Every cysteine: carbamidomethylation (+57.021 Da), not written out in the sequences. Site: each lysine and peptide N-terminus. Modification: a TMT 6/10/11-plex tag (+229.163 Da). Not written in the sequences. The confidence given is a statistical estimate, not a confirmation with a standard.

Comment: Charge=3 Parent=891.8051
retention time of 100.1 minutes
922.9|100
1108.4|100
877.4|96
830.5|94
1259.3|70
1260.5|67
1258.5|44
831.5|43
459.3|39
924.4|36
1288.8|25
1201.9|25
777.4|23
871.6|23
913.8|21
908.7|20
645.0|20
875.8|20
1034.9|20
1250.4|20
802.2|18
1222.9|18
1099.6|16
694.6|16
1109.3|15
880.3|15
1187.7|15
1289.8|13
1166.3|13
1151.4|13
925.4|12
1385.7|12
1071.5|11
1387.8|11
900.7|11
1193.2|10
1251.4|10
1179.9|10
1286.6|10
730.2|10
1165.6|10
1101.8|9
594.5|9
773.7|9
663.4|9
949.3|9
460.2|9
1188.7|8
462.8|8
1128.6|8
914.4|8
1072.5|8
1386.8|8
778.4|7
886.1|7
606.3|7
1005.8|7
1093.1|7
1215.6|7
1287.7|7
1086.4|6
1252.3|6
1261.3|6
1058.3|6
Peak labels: 830.5: y8, 1187.7: y9 +K, 594.5: y9++, 1288.8: y10 +T, 645.0: y10++, 1387.8: y11 +V, 694.6: y11++, 730.2: y12++ +A, 773.7: y13++ +S, 802.2: y14++ +G, 875.8: y15++ +F, 949.3: y16++ +F, 1034.9: y18++ +GN, 1108.4: y19++ +F, 1165.6: y20++ +D, 459.3: b2 +ND, 606.3: b3 +F, 663.4: b4 +G, 777.4: b5 +N, 924.4: b6 +F, 1071.5: b7 +F, 1128.6: b8 +G, 1215.6: b9 +S, 1286.6: b10 +A, 1385.7: b11 +V, 922.9: b13++ +TK, 1058.3: b16++ +PSS, 1101.8: b17++ +S, 1151.4: b18++ +V, 1201.9: b19++ +T, 1250.4: b20++ +P, 913.8: b13-H2O++, 886.1: precursor-H2O+++, 460.2: b2 iso1, 778.4: b5 iso1, 831.5: y8 iso1, 925.4: b6 iso1, 1072.5: b7 iso1, 1188.7: y9 iso1, 1287.7: b10 iso1, 1289.8: y10 iso1, 1386.8: b11 iso1
Sequences that fit:
* NDFGNFFGSAVTKPSSSVTPR (very strong, 99%)
PTMs: only the fixed ones | Chemical formula: C114[13C]8H187N29[15N]2O36 | Intensity explained: 64% | Bonds covered: 18 of 20 | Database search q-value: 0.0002 | Source protein: Zinc finger CCCH domain-containing protein 7A (ZC3H7A, Q8IWR0) | Protein positions: 413-433 | Organism: Homo sapiens | Precursor neutral mass: 2672.393 Da | Stretches of unproven order: P14-S16

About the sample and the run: Sample origin: Homo sapiens. Recorded for this sample: fraction: 2. Proteins were proteolysed with trypsin. Recorded with CID fragmentation (instrument: Orbitrap Fusion Lumos). Fragment m/z values are accurate only to about 0.5.